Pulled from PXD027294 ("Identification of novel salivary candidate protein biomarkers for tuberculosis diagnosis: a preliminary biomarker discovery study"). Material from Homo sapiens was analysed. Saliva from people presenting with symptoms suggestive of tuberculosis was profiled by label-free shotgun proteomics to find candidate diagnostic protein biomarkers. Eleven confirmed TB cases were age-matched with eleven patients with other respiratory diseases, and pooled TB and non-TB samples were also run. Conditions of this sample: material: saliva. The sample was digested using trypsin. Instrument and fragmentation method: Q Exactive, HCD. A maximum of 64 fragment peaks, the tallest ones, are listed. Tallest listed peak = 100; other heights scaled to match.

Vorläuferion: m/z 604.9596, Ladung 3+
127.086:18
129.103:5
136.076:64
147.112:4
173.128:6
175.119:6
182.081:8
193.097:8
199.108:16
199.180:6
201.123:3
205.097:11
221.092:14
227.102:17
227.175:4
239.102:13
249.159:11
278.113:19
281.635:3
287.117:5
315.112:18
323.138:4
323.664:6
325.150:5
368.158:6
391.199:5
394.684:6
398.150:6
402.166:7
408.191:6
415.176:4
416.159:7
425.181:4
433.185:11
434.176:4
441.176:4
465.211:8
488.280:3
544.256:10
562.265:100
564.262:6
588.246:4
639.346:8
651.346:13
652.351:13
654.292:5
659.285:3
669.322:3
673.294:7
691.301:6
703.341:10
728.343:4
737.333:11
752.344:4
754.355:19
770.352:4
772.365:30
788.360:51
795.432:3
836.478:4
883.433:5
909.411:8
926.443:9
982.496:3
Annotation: y1-H2O 129.103; y1 147.112; y5++ 281.635; internal PGC(cam) 315.112; y7++ 394.684; y3 408.191; internal C(cam)TK(carb)-H2O 415.176; internal PGC(cam)T 416.159; internal C(cam)TK(carb) 433.185; y4 465.211; y5-H2O 544.256; y5 562.265; b6 654.292; y6-H2O 673.294; y6 691.301; b13++ 703.341; y13-H2O++ 728.343; y13++ 737.333; y7-H2O 770.352; y7 788.360; b8-NH3 909.411; b8 926.443
Possible identities: {"IPEPGC(cam)TK(carb)VPEPGC(cam)TK": "good, 90%"}
Mass error: +1.3 ppm
Cleavages seen: 9 of 15
Protein's organism: Homo sapiens
Residues whose order the peaks leave open: I1-E3, P4-C6, T7-K8, C14-T15